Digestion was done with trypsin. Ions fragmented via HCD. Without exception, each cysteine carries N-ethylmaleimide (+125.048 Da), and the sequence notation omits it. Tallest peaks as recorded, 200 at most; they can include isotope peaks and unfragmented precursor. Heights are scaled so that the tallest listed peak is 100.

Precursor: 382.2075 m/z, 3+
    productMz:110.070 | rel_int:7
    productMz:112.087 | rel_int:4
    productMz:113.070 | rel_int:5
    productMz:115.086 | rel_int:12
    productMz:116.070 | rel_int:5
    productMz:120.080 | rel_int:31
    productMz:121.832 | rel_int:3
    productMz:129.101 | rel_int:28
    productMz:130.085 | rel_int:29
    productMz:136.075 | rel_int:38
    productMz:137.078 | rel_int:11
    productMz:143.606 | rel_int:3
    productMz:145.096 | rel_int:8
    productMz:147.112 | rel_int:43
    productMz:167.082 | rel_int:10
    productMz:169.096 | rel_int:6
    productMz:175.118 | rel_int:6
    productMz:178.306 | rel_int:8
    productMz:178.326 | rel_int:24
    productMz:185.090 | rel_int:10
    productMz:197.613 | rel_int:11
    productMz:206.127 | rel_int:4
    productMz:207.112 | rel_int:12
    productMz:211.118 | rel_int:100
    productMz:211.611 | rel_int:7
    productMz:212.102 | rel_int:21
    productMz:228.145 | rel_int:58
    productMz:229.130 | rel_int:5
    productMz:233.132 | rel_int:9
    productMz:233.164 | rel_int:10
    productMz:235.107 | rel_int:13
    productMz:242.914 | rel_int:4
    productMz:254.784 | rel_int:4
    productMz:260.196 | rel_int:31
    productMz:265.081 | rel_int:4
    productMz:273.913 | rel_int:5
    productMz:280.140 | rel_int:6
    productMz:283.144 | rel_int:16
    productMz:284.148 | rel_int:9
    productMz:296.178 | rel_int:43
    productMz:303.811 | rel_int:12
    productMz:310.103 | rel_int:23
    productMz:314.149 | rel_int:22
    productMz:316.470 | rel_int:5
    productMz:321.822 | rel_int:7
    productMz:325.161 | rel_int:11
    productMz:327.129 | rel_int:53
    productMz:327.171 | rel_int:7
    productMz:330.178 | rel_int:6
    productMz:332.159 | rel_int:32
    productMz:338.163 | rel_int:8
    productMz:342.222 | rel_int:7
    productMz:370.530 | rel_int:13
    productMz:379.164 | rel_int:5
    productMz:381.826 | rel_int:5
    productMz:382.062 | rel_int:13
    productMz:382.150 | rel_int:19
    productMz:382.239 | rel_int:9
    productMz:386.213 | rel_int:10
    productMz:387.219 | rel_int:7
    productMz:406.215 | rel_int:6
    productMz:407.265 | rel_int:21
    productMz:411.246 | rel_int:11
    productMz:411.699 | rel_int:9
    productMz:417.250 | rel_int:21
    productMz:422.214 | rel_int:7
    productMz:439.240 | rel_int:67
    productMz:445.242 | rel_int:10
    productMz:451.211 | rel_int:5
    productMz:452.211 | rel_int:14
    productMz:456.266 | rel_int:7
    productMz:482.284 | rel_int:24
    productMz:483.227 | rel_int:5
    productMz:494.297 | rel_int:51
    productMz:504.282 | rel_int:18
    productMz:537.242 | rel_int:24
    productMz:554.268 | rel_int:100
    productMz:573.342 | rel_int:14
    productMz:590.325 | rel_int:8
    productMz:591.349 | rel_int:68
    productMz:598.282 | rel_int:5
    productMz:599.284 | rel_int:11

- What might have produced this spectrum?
  ARPNDPSFIK [confident]

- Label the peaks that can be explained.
    112.087 imm(R-NH3)
  120.080 imm(F)
  129.101 y1-H2O+
  130.085 y1-NH3+
  147.112 y1+
  167.082 int(PS-H2O)
  185.090 int(PS)
  207.112 int(SF-CO)
  211.118 b2-NH3+
  211.611 b4-NH3++
  212.102 int(PN)
  228.145 b2+
  235.107 int(SF)
  260.196 y2+
  296.178 y5++
  314.149 int(PSF-H2O)
  327.129 int(PND)
  332.159 int(PSF)
  407.265 y3+
  411.246 a4+
  422.214 b4-NH3+
  439.240 b4+
  445.242 int(PSFI)
  483.227 int(RPND)
  494.297 y4+
  537.242 b5-NH3+
  554.268 b5+
  573.342 y5-H2O+
  591.349 y5+

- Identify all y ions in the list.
  y1, y2, y3, y4 and y5.

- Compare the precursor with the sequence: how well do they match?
  -2.6 ppm, based on a calculated m/z of 382.2085.

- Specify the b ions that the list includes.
  b2, b4 and b5.

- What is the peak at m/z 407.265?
  m/z 407.265 represents y3+, namely the last 3 residues (FIK), charge 1+.